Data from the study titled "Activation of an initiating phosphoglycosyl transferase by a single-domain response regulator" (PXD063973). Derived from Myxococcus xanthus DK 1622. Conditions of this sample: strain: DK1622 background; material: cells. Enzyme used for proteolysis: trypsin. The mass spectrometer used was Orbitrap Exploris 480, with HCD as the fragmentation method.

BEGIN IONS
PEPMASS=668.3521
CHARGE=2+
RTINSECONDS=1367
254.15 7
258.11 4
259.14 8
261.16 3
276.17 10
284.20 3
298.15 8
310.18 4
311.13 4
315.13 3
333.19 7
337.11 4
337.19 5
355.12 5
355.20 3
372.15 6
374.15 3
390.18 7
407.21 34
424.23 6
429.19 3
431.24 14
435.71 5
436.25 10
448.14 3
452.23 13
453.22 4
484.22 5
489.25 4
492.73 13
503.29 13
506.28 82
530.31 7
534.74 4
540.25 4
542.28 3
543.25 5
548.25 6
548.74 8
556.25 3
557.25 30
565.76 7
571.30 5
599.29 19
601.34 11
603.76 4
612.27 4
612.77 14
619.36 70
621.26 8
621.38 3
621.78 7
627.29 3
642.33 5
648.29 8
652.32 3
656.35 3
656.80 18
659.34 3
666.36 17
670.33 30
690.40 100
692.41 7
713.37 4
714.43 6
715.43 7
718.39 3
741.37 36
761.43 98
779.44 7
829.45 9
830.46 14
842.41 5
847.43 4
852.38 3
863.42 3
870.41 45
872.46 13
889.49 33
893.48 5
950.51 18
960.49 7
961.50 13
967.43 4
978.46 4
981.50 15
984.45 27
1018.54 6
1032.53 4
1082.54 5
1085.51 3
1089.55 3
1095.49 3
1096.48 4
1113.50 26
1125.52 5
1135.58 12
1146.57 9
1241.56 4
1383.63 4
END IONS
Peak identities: 333.19: y3, 503.29: y5, 540.25: b6-NH3, 666.36: y6, 761.43: y7-H2O, 779.44: y7, 893.48: y8, 950.51: y9, 1135.58: y11
Matches:
* SLGQGNLYGLSAR - 0.99
Molecular formula: C57H94N18O19 | Calculated mass: 1334.6943 Da | Error: -3.5 ppm | Intensity explained: 15% | From protein: Periplasmic glucans biosynthesis protein MdoG (mdoG, Q1D9R8) | Position in protein: 184-196 | Protein's organism: Myxococcus xanthus | Observed mass: 1334.690 Da
Probably co-isolated: SGVAHFAAENEQAAIVMTR, 3+, precursor 668.00. Ions: 276.17: y2, 407.21: y3, 452.23: b5, 506.28: y4, 599.29: b6, 619.36: y5, 670.33: b7, 690.40: y6, 741.37: b8, 870.41: b9, 889.49: y8, 984.45: b10, 1018.54: y9, 1113.50: b11, 1241.56: b12, 1383.63: b14